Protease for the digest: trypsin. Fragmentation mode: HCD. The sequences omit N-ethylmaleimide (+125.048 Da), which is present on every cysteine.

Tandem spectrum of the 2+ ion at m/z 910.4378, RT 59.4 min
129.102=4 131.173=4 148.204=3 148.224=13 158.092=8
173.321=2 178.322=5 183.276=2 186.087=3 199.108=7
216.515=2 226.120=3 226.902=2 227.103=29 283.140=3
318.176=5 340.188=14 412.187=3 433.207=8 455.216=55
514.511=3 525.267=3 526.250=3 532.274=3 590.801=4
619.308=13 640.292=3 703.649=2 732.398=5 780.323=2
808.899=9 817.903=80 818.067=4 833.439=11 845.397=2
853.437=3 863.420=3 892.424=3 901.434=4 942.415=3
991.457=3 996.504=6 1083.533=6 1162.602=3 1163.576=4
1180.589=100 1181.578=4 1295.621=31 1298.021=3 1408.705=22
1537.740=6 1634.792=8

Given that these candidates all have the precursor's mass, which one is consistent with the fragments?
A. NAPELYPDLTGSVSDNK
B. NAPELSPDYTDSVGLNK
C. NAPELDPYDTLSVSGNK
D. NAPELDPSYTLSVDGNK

Option D. For the b and y ions, the match counts are 9 for A, 12 for B, 14 for C and 20 for D.

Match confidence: 99%
Peaks accounted for:
m/z 1180.589: y11
m/z 817.903: y15 2+
m/z 455.216: int(PELD)
m/z 1295.621: y12
m/z 227.103: int(PE)
m/z 1408.705: y13
m/z 340.188: int(PEL)
m/z 619.308: y6
m/z 833.439: y8
m/z 808.899: y15-H2O 2+
m/z 158.092: a2
m/z 1634.792: y15
m/z 433.207: y4
m/z 199.108: int(PE-CO)
m/z 1083.533: y10
m/z 996.504: y9
m/z 1537.740: y14
m/z 732.398: y7
m/z 318.176: y3
m/z 590.801: y11 2+
m/z 901.434: precursor-H2O 2+
m/z 1163.576: y11-NH3
m/z 129.102: y1-H2O
m/z 525.267: b5
m/z 283.140: b3
m/z 412.187: b4
m/z 186.087: b2
m/z 640.292: b6
m/z 532.274: y5